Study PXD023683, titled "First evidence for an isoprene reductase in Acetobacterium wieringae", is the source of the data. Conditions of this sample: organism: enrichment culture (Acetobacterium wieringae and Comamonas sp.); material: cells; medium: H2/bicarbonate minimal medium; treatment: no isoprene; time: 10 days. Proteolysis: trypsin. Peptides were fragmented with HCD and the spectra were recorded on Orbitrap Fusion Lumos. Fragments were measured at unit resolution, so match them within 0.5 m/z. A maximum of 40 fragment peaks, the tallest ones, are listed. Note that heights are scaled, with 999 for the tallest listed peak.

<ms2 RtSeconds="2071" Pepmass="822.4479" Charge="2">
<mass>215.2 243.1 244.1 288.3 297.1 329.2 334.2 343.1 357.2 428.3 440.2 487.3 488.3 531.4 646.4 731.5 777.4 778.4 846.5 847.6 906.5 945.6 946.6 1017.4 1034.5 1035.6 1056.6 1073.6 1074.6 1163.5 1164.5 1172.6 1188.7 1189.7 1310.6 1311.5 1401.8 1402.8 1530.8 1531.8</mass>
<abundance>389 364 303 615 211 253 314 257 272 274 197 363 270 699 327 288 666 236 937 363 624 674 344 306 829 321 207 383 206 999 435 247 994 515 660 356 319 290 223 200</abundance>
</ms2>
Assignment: LEGGVDQVDTVTAIVK
Estimated confidence: firm
PTMs: none; Precursor mass error: +2.1 ppm; Explained intensity: 49%; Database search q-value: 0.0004; Order not shown by the fragments: T10-V11, T12-K16
Interpreted peaks:
a(2): 215.2
b(2): 243.1
a(4): 329.2
b(4): 357.2
a(5): 428.3
y(5): 531.4
y(7): 731.5
y(8): 846.5
y(8) 13C: 847.6
y(9): 945.6
y(9) 13C: 946.6
y(10)-NH3: 1056.6
y(10): 1073.6
y(10) 13C: 1074.6
y(11): 1188.7
y(11) 13C: 1189.7
y(14): 1401.8
y(14) 13C: 1402.8
y(15): 1530.8
y(15) 13C: 1531.8